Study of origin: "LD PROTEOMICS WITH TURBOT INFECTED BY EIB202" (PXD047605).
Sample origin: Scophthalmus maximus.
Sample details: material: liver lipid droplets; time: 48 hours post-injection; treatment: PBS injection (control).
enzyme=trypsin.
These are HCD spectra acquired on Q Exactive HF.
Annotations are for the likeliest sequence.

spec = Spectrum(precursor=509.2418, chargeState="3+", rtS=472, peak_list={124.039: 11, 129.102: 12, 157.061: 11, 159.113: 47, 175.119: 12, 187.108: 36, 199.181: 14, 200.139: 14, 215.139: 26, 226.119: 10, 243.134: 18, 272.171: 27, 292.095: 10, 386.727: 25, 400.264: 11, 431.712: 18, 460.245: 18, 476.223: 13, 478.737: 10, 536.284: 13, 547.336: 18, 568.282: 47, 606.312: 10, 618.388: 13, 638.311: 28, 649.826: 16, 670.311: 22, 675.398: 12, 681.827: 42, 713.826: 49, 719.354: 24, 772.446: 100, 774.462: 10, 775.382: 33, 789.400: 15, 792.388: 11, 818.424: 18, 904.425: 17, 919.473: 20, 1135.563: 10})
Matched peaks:
| m/z | ion |
|---|---|
| 175.119 | y1 +R |
| 272.171 | y2 +P |
| 400.264 | y3 +K |
| 547.336 | y4 +F |
| 675.398 | y6 +GA |
| 772.446 | y7 +P |
| 386.727 | y7++ |
| 460.245 | y8++ +M(+15.99) |
| 1135.563 | y10 +SE |
| 568.282 | y10++ |
| 670.311 | y12++ +GM(+15.99) |
| 713.826 | y13++ +S |
| 476.223 | y13+++ |
| 187.108 | b2 +VS |
| 536.284 | y10-CH4SO++ |
| 638.311 | y12-CH4SO++ |
| 681.827 | y13-CH4SO++ |
| 226.119 | b3-H2O |
| 159.113 | a2 |
| 292.095 | int(SGM(+15.99)) |
Best match: VSGM(+15.99)SEM(+15.99)PGAFKPR, 99%
Calculated mass: 1524.7065 Da
Precursor error: -1.9 ppm
Intensity explained: 63%
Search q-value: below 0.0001
Observed mass: 1524.704 Da